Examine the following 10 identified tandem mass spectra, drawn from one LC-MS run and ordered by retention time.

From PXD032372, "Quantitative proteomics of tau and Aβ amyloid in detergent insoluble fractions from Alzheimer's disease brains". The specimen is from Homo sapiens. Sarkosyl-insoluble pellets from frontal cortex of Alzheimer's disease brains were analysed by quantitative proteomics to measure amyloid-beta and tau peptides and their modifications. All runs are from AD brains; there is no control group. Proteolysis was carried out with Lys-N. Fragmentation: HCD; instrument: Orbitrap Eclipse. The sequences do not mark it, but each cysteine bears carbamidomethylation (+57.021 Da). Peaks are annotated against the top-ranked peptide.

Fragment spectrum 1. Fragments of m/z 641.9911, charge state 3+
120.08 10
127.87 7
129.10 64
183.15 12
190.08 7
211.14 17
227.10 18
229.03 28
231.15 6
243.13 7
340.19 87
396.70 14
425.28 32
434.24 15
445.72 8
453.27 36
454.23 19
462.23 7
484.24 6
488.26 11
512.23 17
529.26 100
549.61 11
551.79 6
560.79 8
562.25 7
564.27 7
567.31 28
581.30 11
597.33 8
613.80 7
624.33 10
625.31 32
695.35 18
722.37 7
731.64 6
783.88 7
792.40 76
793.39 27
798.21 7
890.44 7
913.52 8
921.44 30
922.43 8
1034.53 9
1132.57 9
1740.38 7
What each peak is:
120.08 F immonium
340.19 IEP internal
396.70 y7++
434.24 y4
445.72 b8++
454.23 IEPN internal
462.23 b4
564.27 y5-NH3
581.30 y5
695.35 y6
792.40 y7
890.44 b8
921.44 y8
1034.53 y9
1132.57 b10
Leading candidate: KFDAKGNEIEPNFSATR - highly likely
Modified residues: none; Error: +1.5 ppm; Explained intensity: 37%; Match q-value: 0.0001; Residues whose order the peaks leave open: K1-A4, K5-E8, S14-R17

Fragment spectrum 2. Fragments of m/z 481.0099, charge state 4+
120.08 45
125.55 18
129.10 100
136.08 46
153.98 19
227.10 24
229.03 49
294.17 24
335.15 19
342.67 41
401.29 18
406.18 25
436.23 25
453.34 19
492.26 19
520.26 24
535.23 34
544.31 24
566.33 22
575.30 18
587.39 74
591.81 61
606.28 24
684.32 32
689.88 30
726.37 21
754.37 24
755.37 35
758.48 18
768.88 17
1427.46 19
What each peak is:
335.15 y2
406.18 y3
535.23 y4
566.33 b9++
591.81 y10++
689.88 y12++
Leading candidate: KIWDPVHRVALAEACR - highly likely
Modified residues: only the fixed ones; Error: -2.5 ppm; Explained intensity: 20%; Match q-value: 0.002; Residues whose order the peaks leave open: K1-D4, P5-V6, H7-V9, A10-A12, C15-R16

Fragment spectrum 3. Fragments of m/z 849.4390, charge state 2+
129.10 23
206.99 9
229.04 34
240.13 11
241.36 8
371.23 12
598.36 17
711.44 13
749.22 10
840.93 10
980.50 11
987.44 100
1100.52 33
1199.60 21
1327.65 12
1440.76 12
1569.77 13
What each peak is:
240.13 b2-H2O
371.23 b3
598.36 b5
711.44 b6
840.93 precursor-NH3++
987.44 y8
1100.52 y9
1199.60 y10
1327.65 y11
1440.76 y12
1569.77 y13
Leading candidate: KEIQVIPLQRDDED - highly likely
Modified residues: none; Error: +0.2 ppm; Explained intensity: 73%; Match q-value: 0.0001; Residues whose order the peaks leave open: P7-D14

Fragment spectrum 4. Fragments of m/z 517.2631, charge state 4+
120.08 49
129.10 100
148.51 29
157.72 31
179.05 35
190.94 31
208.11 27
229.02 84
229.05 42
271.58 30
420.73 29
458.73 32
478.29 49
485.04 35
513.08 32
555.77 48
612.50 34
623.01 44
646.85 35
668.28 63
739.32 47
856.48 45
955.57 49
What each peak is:
120.08 F immonium
179.05 y1
478.29 b8++
668.28 y5
739.32 y6
856.48 b7
955.57 b8
Leading candidate: KTIRDLEVVEGSAARFDC - highly likely
Modified residues: only the fixed ones; Error: -1.4 ppm; Explained intensity: 34%; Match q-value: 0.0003; Residues whose order the peaks leave open: K1-E7, V9-S12, A14-D17

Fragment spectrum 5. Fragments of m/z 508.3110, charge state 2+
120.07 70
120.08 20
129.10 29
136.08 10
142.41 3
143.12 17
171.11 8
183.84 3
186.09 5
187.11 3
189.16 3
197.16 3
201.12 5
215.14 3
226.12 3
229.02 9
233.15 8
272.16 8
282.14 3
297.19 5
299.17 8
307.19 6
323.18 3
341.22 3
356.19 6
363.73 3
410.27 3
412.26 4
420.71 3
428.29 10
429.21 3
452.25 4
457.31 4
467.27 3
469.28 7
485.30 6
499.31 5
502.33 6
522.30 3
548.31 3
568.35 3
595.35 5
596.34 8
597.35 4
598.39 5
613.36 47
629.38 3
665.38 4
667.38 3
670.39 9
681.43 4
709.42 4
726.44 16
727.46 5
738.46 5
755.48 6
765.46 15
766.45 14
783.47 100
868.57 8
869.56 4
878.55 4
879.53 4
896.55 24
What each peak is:
120.07 y1
143.12 LG-CO internal
171.11 LG internal
186.09 GQ internal
187.11 SV internal
215.14 y2-H2O
233.15 y2
272.16 y3-H2O
297.19 b3-H2O
299.17 LGQ internal
307.19 b6++
356.19 GQLG internal
363.73 b7++
410.27 b4-H2O
412.26 LGQL internal
428.29 b4
485.30 b5
499.31 precursor-H2O++
595.35 b6-H2O
596.34 b6-NH3
613.36 b6
709.42 b7-NH3
726.44 b7
755.48 a8
765.46 b8-H2O
766.45 b8-NH3
783.47 b8
868.57 a9
878.55 b9-H2O
879.53 b9-NH3
896.55 b9
Leading candidate: KSVLGQLGIT - almost certain
Modified residues: none; Error: +0.1 ppm; Explained intensity: 70%; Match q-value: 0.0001; Residues whose order the peaks leave open: K1-L4

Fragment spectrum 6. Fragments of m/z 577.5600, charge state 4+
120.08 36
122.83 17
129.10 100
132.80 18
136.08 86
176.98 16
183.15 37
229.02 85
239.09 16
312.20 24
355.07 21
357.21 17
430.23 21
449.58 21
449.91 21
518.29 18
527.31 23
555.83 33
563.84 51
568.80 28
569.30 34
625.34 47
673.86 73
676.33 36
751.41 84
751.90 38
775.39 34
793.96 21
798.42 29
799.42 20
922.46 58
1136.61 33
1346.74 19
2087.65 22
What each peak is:
120.08 F immonium
136.08 Y immonium
357.21 VEK internal
449.58 y11+++
449.91 y11+++ M+1
568.80 y9++
625.34 y10++
673.86 y11++
676.33 y5
775.39 y6
798.42 b7
922.46 y7
1136.61 y9
1346.74 y11
Leading candidate: KHSQFIGYPITLFVEKERD - highly likely
Modified residues: none; Error: +2.2 ppm; Explained intensity: 44%; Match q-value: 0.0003; Residues whose order the peaks leave open: K1-G7, T11-L12, E15-D19

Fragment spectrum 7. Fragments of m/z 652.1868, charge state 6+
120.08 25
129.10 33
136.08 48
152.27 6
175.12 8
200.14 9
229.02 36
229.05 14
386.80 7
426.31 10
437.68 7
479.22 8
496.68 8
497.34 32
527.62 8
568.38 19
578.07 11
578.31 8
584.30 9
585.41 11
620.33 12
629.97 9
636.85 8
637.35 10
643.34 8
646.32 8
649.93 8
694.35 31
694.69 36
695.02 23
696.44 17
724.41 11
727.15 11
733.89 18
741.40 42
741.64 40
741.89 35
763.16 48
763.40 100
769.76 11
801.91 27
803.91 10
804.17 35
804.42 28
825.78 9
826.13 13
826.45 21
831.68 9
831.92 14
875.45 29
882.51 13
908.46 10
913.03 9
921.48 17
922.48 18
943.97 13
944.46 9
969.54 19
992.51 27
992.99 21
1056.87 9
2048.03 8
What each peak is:
120.08 F immonium
136.08 Y immonium
175.12 y1
200.14 b2
426.31 b4
497.34 b5
568.38 b6
694.35 y17+++
696.44 b7
801.91 y13++
875.45 y14++
943.97 y15++
992.51 y16++
Leading candidate: KALIAAQYSGAQVRVLSAPPHFHFGQTNRTPEFLR - highly likely
Modified residues: none; Error: +0.3 ppm; Explained intensity: 25%; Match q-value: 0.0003; Residues whose order the peaks leave open: K1-A2, Y8-A18, H23-L34

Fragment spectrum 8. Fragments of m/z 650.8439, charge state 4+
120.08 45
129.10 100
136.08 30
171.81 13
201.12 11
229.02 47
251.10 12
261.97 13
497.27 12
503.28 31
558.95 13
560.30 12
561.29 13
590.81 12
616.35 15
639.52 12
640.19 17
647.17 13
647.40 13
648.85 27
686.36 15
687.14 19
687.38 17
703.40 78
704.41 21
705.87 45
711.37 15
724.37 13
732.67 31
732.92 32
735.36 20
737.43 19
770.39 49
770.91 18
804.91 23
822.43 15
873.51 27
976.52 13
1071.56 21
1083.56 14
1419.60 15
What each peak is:
120.08 F immonium
129.10 y1-H2O
497.27 b9++
503.28 y4
648.85 b12++
686.36 b6
703.40 y6
705.87 b13++
770.39 b14++
873.51 y8
976.52 b9-NH3
Leading candidate: KTVEEVLGHFGVNESTGLSLEQVK - highly likely
Modified residues: none; Error: -1.1 ppm; Explained intensity: 45%; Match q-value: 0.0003; Residues whose order the peaks leave open: K1-V6, L7-H9, F10-V12, S15-T16, G17-L18, S19-L20, E21-K24

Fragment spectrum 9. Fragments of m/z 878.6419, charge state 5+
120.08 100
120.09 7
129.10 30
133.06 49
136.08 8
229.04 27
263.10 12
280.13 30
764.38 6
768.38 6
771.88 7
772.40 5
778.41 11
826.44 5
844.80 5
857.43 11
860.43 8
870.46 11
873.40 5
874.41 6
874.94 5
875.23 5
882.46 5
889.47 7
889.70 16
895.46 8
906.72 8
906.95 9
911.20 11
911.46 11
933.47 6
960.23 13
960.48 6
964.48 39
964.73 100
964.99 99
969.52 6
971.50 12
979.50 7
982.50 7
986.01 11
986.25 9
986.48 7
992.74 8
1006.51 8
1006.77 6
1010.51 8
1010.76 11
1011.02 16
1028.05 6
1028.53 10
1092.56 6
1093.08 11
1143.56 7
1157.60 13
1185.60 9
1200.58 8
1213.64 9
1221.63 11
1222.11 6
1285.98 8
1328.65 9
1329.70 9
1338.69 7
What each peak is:
120.08 F immonium
133.06 y1
263.10 y2-NH3
280.13 y2
778.41 b13++
857.43 b15++
875.23 precursor-NH3^5
964.48 y9
971.50 b17++
1028.05 b18++
1092.56 b19++
1200.58 y11
1213.64 b10
1221.63 b21++
1328.65 b11
Leading candidate: KLQIQCVVEDDKVGTDLLEEEITKFEEHVQSVDIAAFN - highly likely
Modified residues: only the fixed ones; Error: -0.1 ppm; Explained intensity: 34%; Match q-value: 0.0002; Residues whose order the peaks leave open: K1-D10, K12-V13, G14-T15, D16-L17, I22-E27, H28-V29, Q30-A36

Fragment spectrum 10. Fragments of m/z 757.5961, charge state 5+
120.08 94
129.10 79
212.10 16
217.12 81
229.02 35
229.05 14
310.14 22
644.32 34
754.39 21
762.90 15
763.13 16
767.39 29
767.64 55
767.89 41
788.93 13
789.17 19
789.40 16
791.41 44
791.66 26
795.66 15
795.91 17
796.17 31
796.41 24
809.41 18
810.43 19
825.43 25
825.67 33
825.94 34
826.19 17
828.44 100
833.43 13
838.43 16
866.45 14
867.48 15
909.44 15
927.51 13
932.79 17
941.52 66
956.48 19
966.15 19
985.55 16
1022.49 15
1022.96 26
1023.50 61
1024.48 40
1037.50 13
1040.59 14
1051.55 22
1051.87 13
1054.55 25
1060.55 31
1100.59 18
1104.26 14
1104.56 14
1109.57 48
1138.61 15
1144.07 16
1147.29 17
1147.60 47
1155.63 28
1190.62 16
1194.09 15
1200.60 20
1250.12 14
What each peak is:
120.08 F immonium
217.12 y2
644.32 b6
810.43 b22+++
828.44 b8
941.52 b9
1040.59 b10
1060.55 b29+++
1109.57 b30+++
1138.61 b11-NH3
1155.63 b11
1200.60 y21-NH3++
Leading candidate: KSLADELALVDVLEDKLKGEMMDLQHGSLFLQTP - highly likely
Modified residues: none; Error: -0.9 ppm; Explained intensity: 31%; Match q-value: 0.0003; Residues whose order the peaks leave open: K1-E6, L7-A8, V12-M22, D23-L29, L31-Q32, T33-P34